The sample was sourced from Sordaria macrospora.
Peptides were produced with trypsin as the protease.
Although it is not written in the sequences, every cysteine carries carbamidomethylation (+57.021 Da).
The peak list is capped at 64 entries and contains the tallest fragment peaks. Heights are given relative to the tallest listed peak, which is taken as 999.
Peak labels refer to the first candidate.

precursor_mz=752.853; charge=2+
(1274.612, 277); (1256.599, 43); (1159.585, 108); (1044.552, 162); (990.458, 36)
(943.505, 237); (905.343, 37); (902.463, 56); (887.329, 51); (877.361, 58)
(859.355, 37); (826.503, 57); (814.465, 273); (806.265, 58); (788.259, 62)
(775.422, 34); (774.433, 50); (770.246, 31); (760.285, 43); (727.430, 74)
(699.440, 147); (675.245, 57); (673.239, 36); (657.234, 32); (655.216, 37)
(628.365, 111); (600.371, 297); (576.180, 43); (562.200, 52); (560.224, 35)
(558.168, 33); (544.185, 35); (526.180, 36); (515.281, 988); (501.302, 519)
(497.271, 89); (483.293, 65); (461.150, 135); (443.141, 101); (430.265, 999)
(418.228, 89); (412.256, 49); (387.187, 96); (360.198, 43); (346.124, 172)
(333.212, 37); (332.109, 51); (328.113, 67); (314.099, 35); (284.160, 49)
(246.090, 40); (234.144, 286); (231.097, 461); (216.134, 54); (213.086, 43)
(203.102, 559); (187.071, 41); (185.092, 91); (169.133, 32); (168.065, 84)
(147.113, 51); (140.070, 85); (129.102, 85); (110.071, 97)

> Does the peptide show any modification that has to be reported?
Modifications to report: none.

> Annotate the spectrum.
y1 +K at 147.113, y2 +S at 234.144, y3 +V at 333.212, y4 +P at 430.265, y5 +A at 501.302, y6 +V at 600.371, y7 +V at 699.440, y8 +D at 814.465, y9 +E at 943.505, y10 +T at 1044.552, y11 +D at 1159.585, y12 +D at 1274.612, b2 +TE at 231.097, b3 +D at 346.124, b4 +D at 461.150, b5 +T at 562.200, b7 +ED at 806.265, b8 +V at 905.343, y1-H2O at 129.102, y2-H2O at 216.134, y4-H2O at 412.256, y5-H2O at 483.293, y12-H2O at 1256.599, b2-H2O at 213.086, b3-H2O at 328.113, b4-H2O at 443.141, b5-H2O at 544.185, b7-H2O at 788.259, b8-H2O at 887.329, a2 at 203.102, internal PVS at 284.160, internal DDT-H2O at 314.099, internal DDT at 332.109

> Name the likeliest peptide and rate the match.
TEDDTEDVVAPVSK [99%]
Apparently also in the isolation window: SGEGSNM[+15.9949]VVIPPSSK, 2+, precursor 752.87. Ions: y4 at 418.228, y5 at 515.281, y6 at 628.365, y7 at 727.430, y8 at 826.503, b10 at 990.458